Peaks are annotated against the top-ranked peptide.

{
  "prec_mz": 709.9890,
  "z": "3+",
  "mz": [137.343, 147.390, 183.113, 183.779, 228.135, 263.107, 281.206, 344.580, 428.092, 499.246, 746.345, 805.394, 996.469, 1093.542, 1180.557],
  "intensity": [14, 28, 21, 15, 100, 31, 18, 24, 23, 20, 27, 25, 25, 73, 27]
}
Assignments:
| m/z | ion |
|---|---|
| 228.135 | b2 |
| 746.345 | y6 |
| 805.394 | y14²⁺ |
| 996.469 | y8 |
| 1093.542 | y9 |
| 1180.557 | y10 |
First choice: LNMC(cam)SVNESPHIEGQQER
Assignment confidence: very likely
Close rivals: none
Mods: carbamidomethylation on C4; Monoisotopic mass: 2126.9473 Da; Error: -1.0 ppm; Matched intensity: 59%; Backbone bonds with an ion: 6 of 17; Protein match: protein-tyrosine-phosphatase (LOC113502708, A0A7E5WJ44); Taxon: Trichoplusia ni; Observed mass: 2126.945 Da; Residues whose order the peaks leave open: L1-N2, M3-C4, S5-E8, H11-I12, E13-R18

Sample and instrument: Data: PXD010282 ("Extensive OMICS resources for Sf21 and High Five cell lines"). The study covers Spodoptera frugiperda and Trichoplusia ni. Experimental condition: strain: High Five; material: cells; extract: tryptic peptides, high pH reversed-phase prefractionated; method: MaxQuant Andromeda peak list, HCD FTMS. Proteolytic enzyme: trypsin. The peak lists were processed by MaxQuant, which moves fragments of known charge to their 1+ m/z.